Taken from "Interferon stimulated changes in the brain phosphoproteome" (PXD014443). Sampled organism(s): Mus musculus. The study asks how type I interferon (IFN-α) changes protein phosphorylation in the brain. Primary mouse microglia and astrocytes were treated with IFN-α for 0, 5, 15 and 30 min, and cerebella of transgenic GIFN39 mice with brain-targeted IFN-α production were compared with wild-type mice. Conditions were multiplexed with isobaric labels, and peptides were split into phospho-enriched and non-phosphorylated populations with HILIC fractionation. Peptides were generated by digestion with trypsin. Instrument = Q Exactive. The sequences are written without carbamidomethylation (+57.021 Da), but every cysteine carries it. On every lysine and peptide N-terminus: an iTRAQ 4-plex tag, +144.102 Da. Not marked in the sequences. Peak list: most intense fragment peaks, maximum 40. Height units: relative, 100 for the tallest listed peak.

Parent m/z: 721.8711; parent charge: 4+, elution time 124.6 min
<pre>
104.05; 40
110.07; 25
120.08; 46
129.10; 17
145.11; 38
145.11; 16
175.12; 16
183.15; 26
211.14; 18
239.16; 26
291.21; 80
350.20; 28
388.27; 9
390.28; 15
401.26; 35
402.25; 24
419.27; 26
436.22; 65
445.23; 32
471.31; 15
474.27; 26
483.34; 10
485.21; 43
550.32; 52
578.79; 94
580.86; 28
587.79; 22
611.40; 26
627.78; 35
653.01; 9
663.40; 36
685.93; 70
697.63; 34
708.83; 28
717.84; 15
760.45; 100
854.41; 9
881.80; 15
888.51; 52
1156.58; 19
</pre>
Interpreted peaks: 104.05 [imm. M] | 145.11 [cleaved tag] | 183.15 [internal-PL-CO] | 211.14 [internal-PL] | 291.21 [y1] | 350.20 [b5-H3PO4^2+] | 401.26 [y2-H2O] | 402.25 [y2-NH3] | 419.27 [y2] | 436.22 [b7-H3PO4^2+] | 474.27 [b3] | 483.34 [internal-PLK] | 485.21 [b7^2+] | 550.32 [y3] | 578.79 [b10-H3PO4^2+] | 580.86 [y8^2+] | 611.40 [internal-PLKGA] | 627.78 [b10^2+] | 663.40 [y4] | 685.93 [y10^2+] | 708.83 [b12-H3PO4^2+] | 760.45 [y5] | 888.51 [y7] | 1156.58 [b10-H3PO4]
Candidate: TLDRS(ph)GDLGDMEPLKGAPLMQK
Reliability: highly likely, 95%
PTMs: phosphorylation on S5 | Molecular formula: C112[13C]9H207N31[15N]3O40PS2 | Calculated mass: 2883.4601 Da | Share of listed intensity explained: 76% | Bonds covered: 11 of 21 | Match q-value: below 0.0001 | Source protein: Catenin delta-1 (Ctnnd1, P30999) | Precursor neutral mass: 2883.455 Da | Order taken from the database: T1-D3, R4-D7, L8-D10, M11-E12, P13-L14, G16-A17